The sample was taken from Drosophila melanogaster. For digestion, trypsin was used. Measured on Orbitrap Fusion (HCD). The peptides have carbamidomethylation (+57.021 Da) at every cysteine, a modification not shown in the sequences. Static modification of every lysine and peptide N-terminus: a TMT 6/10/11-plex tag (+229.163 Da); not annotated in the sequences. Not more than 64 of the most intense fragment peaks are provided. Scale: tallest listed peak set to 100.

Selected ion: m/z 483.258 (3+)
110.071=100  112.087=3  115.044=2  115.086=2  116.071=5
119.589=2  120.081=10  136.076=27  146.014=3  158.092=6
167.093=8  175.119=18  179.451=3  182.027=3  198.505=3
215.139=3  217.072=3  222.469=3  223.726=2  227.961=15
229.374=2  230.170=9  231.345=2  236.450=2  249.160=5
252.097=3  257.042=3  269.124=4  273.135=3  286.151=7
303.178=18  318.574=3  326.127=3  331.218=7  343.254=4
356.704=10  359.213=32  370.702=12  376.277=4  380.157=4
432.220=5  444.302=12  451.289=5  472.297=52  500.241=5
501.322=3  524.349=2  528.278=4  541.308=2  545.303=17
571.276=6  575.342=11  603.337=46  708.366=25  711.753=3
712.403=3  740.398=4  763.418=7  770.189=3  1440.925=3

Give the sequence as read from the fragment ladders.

Precursor m/z 483.258 at 3+ works out to 1446.752 Da neutral mass.

y series read C-terminus first; origin at water plus a proton (19.018):
y1 175.119: +156.101 = R
y2 303.178: +128.059 = Q
y3 432.220: +129.042 = E
y4 545.303: +113.083 = L/I
y5 708.366: +163.063 = Y
From the final y ion to the full peptide (MH+): 739.39 = a gap, not read here

b-ion series, N-terminus onward, starting at 1.007 (a proton):
b1 359.213: +358.206 = E with the terminal +229.16
b2 472.297: +113.084 = L/I
b3 603.337: +131.040 = M
b4 740.398: +137.061 = H

ELMHYLEQR, calculated mass 1446.749 Da, is the peptide that was matched. The masses do not tell L from I, so that choice is not read from the ladders.

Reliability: 99%
Fragment ions: imm(H) 110.071, b2 472.297, b3 603.337, b1 359.213, imm(Y) 136.076, y5 708.366, y1 175.119, y2 303.178, y4 545.303, b4++ 370.702, a2 444.302, a3 575.342, tag ion 230.170, a1 331.218, y2-NH3 286.151, y1-NH3 158.092, y3 432.220, y4-NH3 528.278, b4 740.398, a4 712.403, imm(R-NH3) 112.087